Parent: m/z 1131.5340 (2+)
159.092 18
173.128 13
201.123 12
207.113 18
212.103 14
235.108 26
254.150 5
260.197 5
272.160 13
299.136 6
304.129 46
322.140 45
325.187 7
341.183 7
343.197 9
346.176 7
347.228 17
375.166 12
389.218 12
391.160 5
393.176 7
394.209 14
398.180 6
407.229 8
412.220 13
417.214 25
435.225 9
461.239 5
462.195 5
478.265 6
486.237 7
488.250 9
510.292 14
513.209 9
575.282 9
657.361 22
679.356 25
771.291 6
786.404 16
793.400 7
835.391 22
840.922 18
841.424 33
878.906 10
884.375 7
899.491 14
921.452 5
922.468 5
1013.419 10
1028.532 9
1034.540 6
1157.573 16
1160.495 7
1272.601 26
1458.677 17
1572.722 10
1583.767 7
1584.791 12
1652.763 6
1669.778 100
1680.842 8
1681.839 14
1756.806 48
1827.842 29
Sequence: AYSIASPNWDEELEFYSIK
How sure: 99%
Modifications: none
Elemental formula: C105H148N22O34
Monoisotopic mass: 2261.0528 Da
Precursor mass error: +0.3 ppm
Intensity explained: 70%
Protein match: ferredoxin--NADP(+) reductase (Pden_0658, A1AZS6)
Protein's organism: Paracoccus denitrificans
Observed mass: 2261.053 Da
Order taken from the database: A1-Y2, I18-K19
Peak annotations: y13 1669.778, y14 1756.806, b3-H2O 304.129, b3 322.140, y15 1827.842, y10 1272.601, b2 235.108, b4-H2O 417.214, y13²⁺ 835.391, y5 657.361, imm W 159.092, a2 207.113, y3 347.228, y11 1458.677, y6 786.404, y9 1157.573, y4 510.292, internal PN 212.103, y7 899.491, internal SIA 272.160, internal SI-CO 173.128, internal SI 201.123, y12 1572.722, y14²⁺ 878.906, y8 1028.532, internal PNWD 513.209, b4 435.225, b6-H2O 575.282, b5-H2O 488.250, a4 407.229, internal PNW 398.180, internal PNWDEE 771.291, internal SPN 299.136, internal SIA-H2O 254.150, y2 260.197
Further peaks fit a co-eluting peptide: WQAVEVTDSETYDWPPTSTYIQNPPYFR (3+), giving y5 679.356, y6 793.400, y7 921.452, y8 1034.540, y14 1680.842

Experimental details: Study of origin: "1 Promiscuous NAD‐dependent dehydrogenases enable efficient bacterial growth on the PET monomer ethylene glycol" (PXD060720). Derived from Paracoccus denitrificans SD1. Conditions of this sample: material: cells. Protease used: trypsin. Measured on Orbitrap Exploris 480 (HCD).